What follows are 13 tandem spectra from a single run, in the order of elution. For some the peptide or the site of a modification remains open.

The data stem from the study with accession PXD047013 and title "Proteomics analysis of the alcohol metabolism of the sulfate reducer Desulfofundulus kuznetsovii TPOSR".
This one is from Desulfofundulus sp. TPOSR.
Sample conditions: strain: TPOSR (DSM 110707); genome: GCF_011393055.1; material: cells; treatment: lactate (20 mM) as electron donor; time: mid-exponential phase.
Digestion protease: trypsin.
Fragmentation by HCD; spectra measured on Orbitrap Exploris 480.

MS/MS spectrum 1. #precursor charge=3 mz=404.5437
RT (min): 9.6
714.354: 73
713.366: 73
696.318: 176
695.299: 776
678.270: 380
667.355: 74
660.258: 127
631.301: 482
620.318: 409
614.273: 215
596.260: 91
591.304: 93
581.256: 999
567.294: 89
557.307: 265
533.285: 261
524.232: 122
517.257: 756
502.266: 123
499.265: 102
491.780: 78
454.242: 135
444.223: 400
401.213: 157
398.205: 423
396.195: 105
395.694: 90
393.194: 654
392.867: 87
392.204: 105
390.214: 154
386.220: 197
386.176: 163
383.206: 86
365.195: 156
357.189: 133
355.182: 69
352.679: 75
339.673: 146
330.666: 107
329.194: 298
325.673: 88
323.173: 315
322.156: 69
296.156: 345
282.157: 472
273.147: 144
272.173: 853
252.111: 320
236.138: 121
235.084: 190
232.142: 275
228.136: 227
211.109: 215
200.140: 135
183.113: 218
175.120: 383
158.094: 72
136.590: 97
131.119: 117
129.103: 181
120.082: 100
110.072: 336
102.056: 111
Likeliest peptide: DNRIQT(-18.01)TEPR
Confidence in the match: 0.85
Not ruled out: anything else 0.15
Fragment ions:
175.120 → y1
272.173 → y2
136.590 → y2++
401.213 → y3
502.266 → y4
713.366 → y6
357.189 → y6++
491.780 → y8++
386.176 → b3
499.265 → b4
158.094 → y1-NH3
383.206 → y3-H2O
567.294 → y5-H2O
102.056 → immonium E

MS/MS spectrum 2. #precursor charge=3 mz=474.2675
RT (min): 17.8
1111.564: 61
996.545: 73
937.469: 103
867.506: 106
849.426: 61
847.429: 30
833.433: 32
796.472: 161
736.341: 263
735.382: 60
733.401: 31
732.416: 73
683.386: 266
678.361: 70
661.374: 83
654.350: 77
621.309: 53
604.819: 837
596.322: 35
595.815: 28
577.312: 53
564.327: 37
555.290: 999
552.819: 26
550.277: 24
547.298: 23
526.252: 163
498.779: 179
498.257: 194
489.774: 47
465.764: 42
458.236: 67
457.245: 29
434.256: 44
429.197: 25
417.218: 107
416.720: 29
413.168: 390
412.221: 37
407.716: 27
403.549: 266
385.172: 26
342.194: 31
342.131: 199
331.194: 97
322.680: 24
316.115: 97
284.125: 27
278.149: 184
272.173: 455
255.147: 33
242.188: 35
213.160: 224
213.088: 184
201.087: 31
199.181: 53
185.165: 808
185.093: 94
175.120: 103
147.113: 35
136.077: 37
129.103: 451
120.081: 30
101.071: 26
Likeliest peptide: VLS(-18.01)DEVLKPGEPR
Confidence in the match: 0.35
Not ruled out: VLSD(-18.01)EVLKPGEPR 0.30; VLSDE(-18.01)VLKPGEPR 0.25
Fragment ions, taking the likeliest candidate:
175.120 → y1
272.173 → y2
458.236 → y4
555.290 → y5
278.149 → y5++
683.386 → y6
342.194 → y6++
796.472 → y7
604.819 → y11++
403.549 → y11+++
213.160 → b2
526.252 → b5
255.147 → y2-NH3
595.815 → y11-H2O++
185.165 → a2
498.257 → a5
242.188 → LK internal
284.125 → PGE internal
412.221 → KPGE internal
413.168 → S(-18.01)DEV internal
596.322 → y11-H2O++ iso1

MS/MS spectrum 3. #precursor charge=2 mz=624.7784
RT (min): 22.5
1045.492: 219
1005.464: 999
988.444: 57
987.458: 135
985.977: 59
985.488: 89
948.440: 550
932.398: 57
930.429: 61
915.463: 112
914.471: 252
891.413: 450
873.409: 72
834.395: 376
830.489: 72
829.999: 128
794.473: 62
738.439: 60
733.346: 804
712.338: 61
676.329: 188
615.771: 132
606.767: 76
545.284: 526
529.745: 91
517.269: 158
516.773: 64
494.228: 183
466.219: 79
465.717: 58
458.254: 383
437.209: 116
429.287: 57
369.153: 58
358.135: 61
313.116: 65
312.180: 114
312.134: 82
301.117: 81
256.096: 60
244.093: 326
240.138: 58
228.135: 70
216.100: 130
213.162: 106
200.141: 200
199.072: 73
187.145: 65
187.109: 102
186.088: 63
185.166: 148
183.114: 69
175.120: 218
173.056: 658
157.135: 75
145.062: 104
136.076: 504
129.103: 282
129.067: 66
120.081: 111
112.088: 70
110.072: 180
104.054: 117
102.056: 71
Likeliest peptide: DGAGGGTGMSPWR
Confidence in the match: 0.99
Not ruled out: none in contention
Fragment ions:
175.120 → y1
458.254 → y3
545.284 → y4
676.329 → y5
733.346 → y6
834.395 → y7
891.413 → y8
948.440 → y9
1005.464 → y10
173.056 → b2
244.093 → b3
301.117 → b4
358.135 → b5
873.409 → y8-H2O
437.209 → y8-H2O++
930.429 → y9-H2O
465.717 → y9-H2O++
987.458 → y10-H2O
988.444 → y10-NH3
494.228 → y10-H2O++
529.745 → y11-H2O++
145.062 → a2
216.100 → a3
615.771 → p-H2O++
129.067 → GA internal
186.088 → GAG internal
104.054 → immonium M
112.088 → immonium R-NH3

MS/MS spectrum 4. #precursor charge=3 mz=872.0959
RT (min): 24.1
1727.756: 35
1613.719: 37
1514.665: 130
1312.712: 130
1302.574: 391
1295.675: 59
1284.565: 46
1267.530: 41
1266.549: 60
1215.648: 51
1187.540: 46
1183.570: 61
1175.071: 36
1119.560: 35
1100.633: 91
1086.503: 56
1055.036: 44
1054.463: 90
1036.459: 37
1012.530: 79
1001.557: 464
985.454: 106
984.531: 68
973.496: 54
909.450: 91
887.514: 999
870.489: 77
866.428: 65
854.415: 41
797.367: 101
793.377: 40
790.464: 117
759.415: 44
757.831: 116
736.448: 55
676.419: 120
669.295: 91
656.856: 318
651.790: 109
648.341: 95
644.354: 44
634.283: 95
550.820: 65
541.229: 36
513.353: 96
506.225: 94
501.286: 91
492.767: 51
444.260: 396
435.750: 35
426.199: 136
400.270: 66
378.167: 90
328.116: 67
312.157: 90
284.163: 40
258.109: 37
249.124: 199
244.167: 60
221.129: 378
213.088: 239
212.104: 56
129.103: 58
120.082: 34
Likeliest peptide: TFEQYKGMTTDPDVNPNYIRPK
Confidence in the match: 0.99
Not ruled out: none in contention
Fragment ions:
244.167 → y2
400.270 → y3
513.353 → y4
676.419 → y5
790.464 → y6
887.514 → y7
444.260 → y7++
1001.557 → y8
501.286 → y8++
1100.633 → y9
550.820 → y9++
1215.648 → y10
1312.712 → y11
656.856 → y11++
909.450 → y16++
973.496 → y17++
1055.036 → y18++
1183.570 → y20++
249.124 → b2
378.167 → b3
506.225 → b4
669.295 → b5
854.415 → b7
985.454 → b8
1086.503 → b9
1187.540 → b10
1302.574 → b11
651.790 → b11++
1514.665 → b13
757.831 → b13++
1613.719 → b14
1727.756 → b15
129.103 → y1-H2O
870.489 → y7-NH3
435.750 → y7-NH3++
984.531 → y8-NH3
492.767 → y8-NH3++
1295.675 → y11-NH3
648.341 → y11-NH3++
1175.071 → y20-NH3++
1284.565 → b11-H2O
221.129 → a2
866.428 → p-NH3+++
212.104 → NP internal
213.088 → DP internal
258.109 → EQ internal
312.157 → PDV internal
328.116 → DPD internal
426.199 → PDVN internal
644.354 → PNYIR internal
120.082 → immonium F

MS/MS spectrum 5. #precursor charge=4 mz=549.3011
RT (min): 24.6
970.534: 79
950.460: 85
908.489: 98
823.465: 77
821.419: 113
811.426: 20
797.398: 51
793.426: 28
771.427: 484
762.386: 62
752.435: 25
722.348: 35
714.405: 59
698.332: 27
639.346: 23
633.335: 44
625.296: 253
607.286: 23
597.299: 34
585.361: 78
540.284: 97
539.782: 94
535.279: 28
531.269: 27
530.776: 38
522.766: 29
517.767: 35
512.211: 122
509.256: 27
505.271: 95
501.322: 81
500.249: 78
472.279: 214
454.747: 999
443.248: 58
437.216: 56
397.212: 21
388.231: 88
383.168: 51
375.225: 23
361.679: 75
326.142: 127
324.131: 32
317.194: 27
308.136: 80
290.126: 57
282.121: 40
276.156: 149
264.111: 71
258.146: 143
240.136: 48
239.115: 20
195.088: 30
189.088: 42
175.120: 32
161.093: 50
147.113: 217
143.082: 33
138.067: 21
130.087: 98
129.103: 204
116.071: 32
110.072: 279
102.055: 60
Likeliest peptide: VVNM(+15.99)HTIKPLDEEAVIAAAR with an M+1 precursor
Confidence in the match: 0.75
Not ruled out: VVNMH(+15.99)TIKPLDEEAVIAAAR with an M+1 precursor 0.10; anything else 0.15
Fragment ions, taking the likeliest candidate:
175.120 → y1
317.194 → y3
388.231 → y4
501.322 → y5
522.766 → y10++
698.332 → b6
811.426 → b7
797.398 → b14++
397.212 → b7-H2O++
102.055 → immonium E
110.072 → immonium H

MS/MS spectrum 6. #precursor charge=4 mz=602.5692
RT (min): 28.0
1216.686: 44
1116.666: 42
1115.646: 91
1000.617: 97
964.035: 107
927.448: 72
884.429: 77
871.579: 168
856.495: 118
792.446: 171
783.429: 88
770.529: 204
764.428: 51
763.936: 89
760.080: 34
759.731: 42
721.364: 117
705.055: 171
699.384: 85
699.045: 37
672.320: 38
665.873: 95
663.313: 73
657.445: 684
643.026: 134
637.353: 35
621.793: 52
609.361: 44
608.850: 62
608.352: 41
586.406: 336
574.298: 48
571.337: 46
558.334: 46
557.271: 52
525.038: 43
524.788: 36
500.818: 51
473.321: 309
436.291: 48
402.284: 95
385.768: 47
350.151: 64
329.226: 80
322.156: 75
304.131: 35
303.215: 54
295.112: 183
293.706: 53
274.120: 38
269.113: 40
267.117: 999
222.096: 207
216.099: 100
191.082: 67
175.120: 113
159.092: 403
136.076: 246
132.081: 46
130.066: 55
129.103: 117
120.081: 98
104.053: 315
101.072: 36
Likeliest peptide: MYWSQKGPVNTN(+0.98)ETIALAVKR
Confidence in the match: 0.99
Not ruled out: none in contention
Fragment ions:
175.120 → y1
303.215 → y2
402.284 → y3
473.321 → y4
586.406 → y5
293.706 → y5++
657.445 → y6
329.226 → y6++
770.529 → y7
385.768 → y7++
871.579 → y8
436.291 → y8++
1000.617 → y9
500.818 → y9++
1115.646 → y10
558.334 → y10++
1216.686 → y11
608.850 → y11++
665.873 → y12++
763.936 → y14++
792.446 → y15++
856.495 → y16++
571.337 → y16+++
964.035 → y18++
643.026 → y18+++
705.055 → y19+++
295.112 → b2
267.117 → a2
216.099 → SQ internal
274.120 → WS internal
322.156 → YW-CO internal
350.151 → YW internal
101.072 → immonium Q
104.053 → immonium M
136.076 → immonium Y
159.092 → immonium W

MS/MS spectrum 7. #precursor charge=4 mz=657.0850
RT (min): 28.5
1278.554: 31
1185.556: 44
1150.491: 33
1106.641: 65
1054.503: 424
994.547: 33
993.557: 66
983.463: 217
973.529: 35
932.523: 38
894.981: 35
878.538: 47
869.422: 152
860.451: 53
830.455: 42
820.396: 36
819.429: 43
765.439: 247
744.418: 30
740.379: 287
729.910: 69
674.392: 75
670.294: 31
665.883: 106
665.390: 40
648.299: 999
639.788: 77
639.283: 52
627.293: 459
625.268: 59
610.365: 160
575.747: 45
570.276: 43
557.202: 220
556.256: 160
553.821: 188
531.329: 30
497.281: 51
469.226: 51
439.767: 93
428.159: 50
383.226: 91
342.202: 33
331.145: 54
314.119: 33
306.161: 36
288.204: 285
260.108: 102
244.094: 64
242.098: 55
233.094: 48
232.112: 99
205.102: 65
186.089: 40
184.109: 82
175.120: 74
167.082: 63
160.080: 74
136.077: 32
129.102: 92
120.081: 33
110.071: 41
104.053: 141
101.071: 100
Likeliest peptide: MTTVHSYTNDQQILDLPHKDLR
Confidence in the match: 0.99
Not ruled out: none in contention
Fragment ions:
175.120 → y1
288.204 → y2
531.329 → y4
765.439 → y6
383.226 → y6++
878.538 → y7
439.767 → y7++
993.557 → y8
497.281 → y8++
1106.641 → y9
553.821 → y9++
610.365 → y10++
674.392 → y11++
233.094 → b2
570.276 → b5
1150.491 → b10
575.747 → b10++
1278.554 → b11
639.788 → b11++
665.390 → y11-H2O++
665.883 → y11-NH3++
729.910 → y12-NH3++
894.981 → y15-NH3++
205.102 → a2
342.202 → ILD internal
101.071 → immonium Q
104.053 → immonium M
110.071 → immonium H
136.077 → immonium Y

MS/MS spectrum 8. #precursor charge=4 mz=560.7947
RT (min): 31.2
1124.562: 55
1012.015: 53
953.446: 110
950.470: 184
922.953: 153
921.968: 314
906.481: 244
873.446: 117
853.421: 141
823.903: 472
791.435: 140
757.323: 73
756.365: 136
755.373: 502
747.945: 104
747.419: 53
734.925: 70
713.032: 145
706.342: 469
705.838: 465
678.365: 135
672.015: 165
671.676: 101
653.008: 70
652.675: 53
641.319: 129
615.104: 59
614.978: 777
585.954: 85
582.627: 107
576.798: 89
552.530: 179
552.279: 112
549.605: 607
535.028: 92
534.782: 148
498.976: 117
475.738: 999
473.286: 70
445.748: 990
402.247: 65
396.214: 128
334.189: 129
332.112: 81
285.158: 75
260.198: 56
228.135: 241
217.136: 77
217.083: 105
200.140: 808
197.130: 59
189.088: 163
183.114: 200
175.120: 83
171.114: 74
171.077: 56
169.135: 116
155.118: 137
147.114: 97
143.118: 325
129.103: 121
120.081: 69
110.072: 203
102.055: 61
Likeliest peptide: SLGLPVYVEEFDVPAYRER with an M+1 precursor
Confidence in the match: 0.90
Not ruled out: none in contention
Fragment ions:
175.120 → y1
396.214 → y6++
445.748 → y7++
576.798 → y9++
641.319 → y10++
705.838 → y11++
755.373 → y12++
183.114 → b2-H2O
102.055 → immonium E
120.081 → immonium F
706.342 → y11++ iso1

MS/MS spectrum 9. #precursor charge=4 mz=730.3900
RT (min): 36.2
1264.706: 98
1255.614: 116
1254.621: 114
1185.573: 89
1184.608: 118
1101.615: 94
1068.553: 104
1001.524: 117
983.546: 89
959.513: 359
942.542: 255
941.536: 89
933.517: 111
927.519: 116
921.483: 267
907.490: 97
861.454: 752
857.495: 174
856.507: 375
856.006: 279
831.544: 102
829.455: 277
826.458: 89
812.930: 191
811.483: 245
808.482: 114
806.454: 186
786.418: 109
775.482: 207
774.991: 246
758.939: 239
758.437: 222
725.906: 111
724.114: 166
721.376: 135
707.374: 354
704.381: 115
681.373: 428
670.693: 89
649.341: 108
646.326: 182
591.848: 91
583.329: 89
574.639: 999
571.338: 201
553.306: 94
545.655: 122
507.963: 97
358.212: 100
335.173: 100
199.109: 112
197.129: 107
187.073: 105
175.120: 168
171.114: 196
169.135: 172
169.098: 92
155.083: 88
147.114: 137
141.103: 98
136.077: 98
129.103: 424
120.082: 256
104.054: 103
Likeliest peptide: TPGNIVAIRPMKDGVIADFDVTQSMIK with an M+2 precursor
Confidence in the match: 0.70
Not ruled out: TPGN(+0.98)IVAIRPMKDGVIADFDVTQSMIK with an M+1 precursor 0.20
Fragment ions, taking the likeliest candidate:
147.114 → y1
806.454 → y7
921.483 → y8
1068.553 → y9
1254.621 → y11
199.109 → b2
725.906 → b14++
704.381 → b20+++
129.103 → y1-H2O
171.114 → a2
104.054 → immonium M
120.082 → immonium F

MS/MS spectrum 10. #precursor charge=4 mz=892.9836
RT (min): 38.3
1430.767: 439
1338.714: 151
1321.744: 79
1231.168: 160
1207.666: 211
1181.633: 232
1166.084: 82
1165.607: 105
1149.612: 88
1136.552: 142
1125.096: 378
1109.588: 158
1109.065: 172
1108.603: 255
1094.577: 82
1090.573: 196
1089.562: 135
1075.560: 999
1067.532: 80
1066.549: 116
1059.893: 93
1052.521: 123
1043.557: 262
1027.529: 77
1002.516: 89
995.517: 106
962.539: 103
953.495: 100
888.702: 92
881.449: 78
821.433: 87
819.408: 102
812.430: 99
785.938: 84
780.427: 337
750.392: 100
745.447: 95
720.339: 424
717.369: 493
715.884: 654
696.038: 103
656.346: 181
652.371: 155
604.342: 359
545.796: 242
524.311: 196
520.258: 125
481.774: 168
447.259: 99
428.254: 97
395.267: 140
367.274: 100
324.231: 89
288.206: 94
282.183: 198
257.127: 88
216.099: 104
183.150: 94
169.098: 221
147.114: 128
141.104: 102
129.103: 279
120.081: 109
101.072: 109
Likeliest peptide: APILEGAQIAQ(+0.98)VIVPFMKTEPPYDNVKEVIEK with an M+1 precursor
Confidence in the match: 0.60
Not ruled out: APILEGAQIAQVIVPFMKTEPPYDNVKEVIEK with an M+2 precursor 0.30
Fragment ions, taking the likeliest candidate:
147.114 → y1
745.447 → y6
1430.767 → y12
715.884 → y12++
169.098 → b2
282.183 → b3
395.267 → b4
524.311 → b5
652.371 → b7
780.427 → b8
129.103 → y1-H2O
1109.588 → b21-NH3++
141.104 → a2
367.274 → a4
257.127 → GAQ internal
324.231 → PIL internal
101.072 → immonium Q
120.081 → immonium F

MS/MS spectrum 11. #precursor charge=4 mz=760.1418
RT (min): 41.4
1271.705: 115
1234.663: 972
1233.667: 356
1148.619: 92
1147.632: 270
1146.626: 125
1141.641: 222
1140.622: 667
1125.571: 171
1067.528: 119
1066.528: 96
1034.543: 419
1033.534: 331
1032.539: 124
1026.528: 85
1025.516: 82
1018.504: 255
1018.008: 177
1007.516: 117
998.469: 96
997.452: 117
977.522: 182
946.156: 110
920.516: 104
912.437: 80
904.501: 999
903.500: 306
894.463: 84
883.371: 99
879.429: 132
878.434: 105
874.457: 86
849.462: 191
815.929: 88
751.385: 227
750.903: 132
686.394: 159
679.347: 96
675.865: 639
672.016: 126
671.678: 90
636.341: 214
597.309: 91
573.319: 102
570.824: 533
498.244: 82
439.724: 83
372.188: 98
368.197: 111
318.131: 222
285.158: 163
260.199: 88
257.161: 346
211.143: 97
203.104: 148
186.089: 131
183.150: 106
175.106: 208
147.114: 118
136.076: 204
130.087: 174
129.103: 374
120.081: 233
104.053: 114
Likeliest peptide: none found

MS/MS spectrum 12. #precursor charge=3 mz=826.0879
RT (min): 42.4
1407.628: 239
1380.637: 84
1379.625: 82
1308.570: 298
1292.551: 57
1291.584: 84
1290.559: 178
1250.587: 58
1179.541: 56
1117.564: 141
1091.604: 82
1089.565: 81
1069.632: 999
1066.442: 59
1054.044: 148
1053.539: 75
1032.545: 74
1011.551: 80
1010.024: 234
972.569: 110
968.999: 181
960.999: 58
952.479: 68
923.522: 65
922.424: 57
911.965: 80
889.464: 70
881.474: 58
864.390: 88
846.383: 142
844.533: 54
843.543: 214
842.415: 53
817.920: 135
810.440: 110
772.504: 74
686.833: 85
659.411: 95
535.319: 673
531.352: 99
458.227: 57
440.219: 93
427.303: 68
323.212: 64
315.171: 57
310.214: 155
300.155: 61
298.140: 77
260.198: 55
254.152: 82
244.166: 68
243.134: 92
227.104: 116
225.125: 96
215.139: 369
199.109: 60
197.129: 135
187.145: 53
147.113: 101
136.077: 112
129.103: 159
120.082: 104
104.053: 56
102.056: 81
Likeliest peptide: ELGASPVGMPMSEVPEALQTGIIK with a sodium ion in place of a proton (+21.982 Da) (unlocalised)
Confidence in the match: 0.90
Not ruled out: none in contention
Fragment ions:
147.113 → y1
260.198 → y2
187.145 → y3++
531.352 → y5
659.411 → y6
772.504 → y7
843.543 → y8
972.569 → y9
1069.632 → y10
535.319 → y10++
817.920 → y15++
911.965 → y17++
1010.024 → y19++
1053.539 → y20++
1117.564 → y22++
243.134 → b2
300.155 → b3
458.227 → b5
842.415 → b9
1308.570 → b13
1407.628 → b14
129.103 → y1-H2O
952.479 → y18-H2O++
225.125 → b2-H2O
440.219 → b5-H2O
1290.559 → b13-H2O
102.056 → a1
215.139 → a2
197.129 → PV internal
199.109 → PE-CO internal
227.104 → PE internal
254.152 → PVG internal
298.140 → PEA internal
104.053 → immonium M
1054.044 → y20++ iso1

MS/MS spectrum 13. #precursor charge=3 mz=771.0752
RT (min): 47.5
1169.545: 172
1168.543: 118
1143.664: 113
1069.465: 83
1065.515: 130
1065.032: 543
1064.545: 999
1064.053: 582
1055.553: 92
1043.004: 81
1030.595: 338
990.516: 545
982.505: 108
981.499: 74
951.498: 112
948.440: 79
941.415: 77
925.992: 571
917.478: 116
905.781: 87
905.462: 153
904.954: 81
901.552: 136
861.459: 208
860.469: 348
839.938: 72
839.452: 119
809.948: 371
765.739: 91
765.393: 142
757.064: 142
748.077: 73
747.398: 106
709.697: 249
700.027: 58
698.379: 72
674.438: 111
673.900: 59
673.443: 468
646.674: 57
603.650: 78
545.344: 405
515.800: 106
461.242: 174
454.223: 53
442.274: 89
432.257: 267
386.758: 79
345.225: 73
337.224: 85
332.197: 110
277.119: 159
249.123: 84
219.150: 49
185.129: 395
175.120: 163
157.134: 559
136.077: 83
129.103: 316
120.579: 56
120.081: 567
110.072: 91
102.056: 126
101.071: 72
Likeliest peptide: ALFEMTPEQVIEEVKISGLR and a sodium ion in place of a proton (+21.982 Da), position not fixed by the fragments
Confidence in the match: 0.90
Not ruled out: none in contention
Fragment ions:
175.120 → y1
345.225 → y3
432.257 → y4
545.344 → y5
673.443 → y6
337.224 → y6++
386.758 → y7++
901.552 → y8
1030.595 → y9
515.800 → y9++
1143.664 → y10
809.948 → y14++
860.469 → y15++
925.992 → y16++
990.516 → y17++
1064.053 → y18++
709.697 → y18+++
747.398 → y19+++
185.129 → b2
332.197 → b3
461.242 → b4
941.415 → b8
1069.465 → b9
1168.543 → b10
442.274 → y8-H2O++
917.478 → y16-NH3++
981.499 → y17-H2O++
1055.553 → y18-NH3++
157.134 → a2
765.393 → p-NH3+++
249.123 → FE-CO internal
277.119 → FE internal
101.071 → immonium Q
102.056 → immonium E
120.081 → immonium F